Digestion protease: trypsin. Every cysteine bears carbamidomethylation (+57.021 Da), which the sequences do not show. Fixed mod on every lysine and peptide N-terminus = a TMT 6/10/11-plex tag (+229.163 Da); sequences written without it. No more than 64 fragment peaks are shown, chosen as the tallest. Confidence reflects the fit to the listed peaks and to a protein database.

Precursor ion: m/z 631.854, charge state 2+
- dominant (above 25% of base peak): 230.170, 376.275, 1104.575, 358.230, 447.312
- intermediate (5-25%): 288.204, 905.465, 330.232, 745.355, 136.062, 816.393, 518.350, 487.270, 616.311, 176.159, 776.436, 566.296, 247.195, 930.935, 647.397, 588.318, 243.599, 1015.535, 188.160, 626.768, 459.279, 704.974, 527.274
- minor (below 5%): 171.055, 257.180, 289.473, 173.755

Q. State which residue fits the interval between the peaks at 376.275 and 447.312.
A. The gap equals 71.037 and corresponds to alanine (A), which has a residue mass of 71.037.

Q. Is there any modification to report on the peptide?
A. No modifications to list.

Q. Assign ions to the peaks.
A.
cleaved tag	230.170
a1	330.232
b1	358.230
y1	376.275
y2	447.312
a2	459.279
b2	487.270
y3	518.350
a3	588.318
b3	616.311
y4	647.397
b4	745.355
y5	776.436
b5	816.393
y6	905.465

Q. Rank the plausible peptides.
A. QEEEAAK
P(correct): 0.99

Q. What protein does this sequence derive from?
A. GRB10-interacting GYF protein 2 (GIGYF2, Q6Y7W6), residues 843 to 849.